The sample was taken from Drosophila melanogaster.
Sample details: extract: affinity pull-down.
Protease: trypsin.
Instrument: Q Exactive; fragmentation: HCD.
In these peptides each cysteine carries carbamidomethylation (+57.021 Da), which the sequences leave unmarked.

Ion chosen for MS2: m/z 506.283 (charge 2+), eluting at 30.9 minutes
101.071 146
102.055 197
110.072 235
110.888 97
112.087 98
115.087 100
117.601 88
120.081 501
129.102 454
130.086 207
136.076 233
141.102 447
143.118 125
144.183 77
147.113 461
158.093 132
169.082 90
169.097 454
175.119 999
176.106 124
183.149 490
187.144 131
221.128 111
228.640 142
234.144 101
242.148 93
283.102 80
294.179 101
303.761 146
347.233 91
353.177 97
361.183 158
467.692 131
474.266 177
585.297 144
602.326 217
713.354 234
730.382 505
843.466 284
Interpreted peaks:
* 175.119 = y_1 +R
* 361.183 = y_3 +AD
* 474.266 = y_4 +L
* 602.326 = y_5 +Q
* 730.382 = y_6 +Q
* 843.466 = y_7 +I
* 169.097 = b_2 +AP
* 158.093 = y_1-NH3
* 585.297 = y_5-NH3
* 713.354 = y_6-NH3
* 141.102 = a_2
* 242.148 = internal IQ
* 101.071 = immonium Q
* 112.087 = immonium R-NH3
Peptide matches: {"APIQQLADR": "99%"}
Matched intensity: 47%
Backbone bonds with an ion: 6 of 8
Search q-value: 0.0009
Neutral mass: 1010.551 Da
Order not shown by the fragments: A1-P2, A7-D8